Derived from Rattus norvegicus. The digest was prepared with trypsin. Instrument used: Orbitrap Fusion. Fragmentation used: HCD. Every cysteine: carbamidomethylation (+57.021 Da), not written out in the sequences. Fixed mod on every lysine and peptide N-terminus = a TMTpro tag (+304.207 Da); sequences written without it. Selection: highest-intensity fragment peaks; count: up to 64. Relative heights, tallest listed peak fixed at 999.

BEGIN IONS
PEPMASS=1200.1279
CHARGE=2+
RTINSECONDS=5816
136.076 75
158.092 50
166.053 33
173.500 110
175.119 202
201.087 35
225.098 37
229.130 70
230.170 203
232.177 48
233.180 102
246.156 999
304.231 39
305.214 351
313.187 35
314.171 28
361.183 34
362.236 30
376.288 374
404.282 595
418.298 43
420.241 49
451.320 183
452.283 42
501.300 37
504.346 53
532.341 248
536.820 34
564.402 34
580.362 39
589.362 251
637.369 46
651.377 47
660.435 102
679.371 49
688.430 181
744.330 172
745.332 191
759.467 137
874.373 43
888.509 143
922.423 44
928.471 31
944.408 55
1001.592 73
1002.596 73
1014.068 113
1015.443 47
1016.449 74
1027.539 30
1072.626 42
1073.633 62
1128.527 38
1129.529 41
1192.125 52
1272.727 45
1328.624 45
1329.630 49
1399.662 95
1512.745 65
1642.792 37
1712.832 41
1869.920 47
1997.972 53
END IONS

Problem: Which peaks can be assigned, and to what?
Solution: 175.12 is y1 | 246.16 is y2 | 361.18 is y3 | 744.33 is y6 | 944.41 is y8 | 1015.44 is y9 | 1128.53 is y10 | 404.28 is b1 | 532.34 is b2 | 589.36 is b3 | 688.43 is b4 | 759.47 is b5 | 888.51 is b6 | 1001.59 is b7 | 1072.63 is b8 | 158.09 is y1-NH3 | 229.13 is y2-NH3 | 376.29 is a1 | 504.35 is a2 | 660.44 is a4 | 201.09 is internal AE | 313.19 is internal LAQ | 314.17 is internal AEL | 136.08 is imm(Y) | 305.21 is cleaved tag | 1002.60 is b7 iso1 | 1129.53 is y10 iso1

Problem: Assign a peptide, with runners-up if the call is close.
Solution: VQGVAELAQALAAEGYYDAR
Chance of being right: 99%
Alternative assignments: none in contention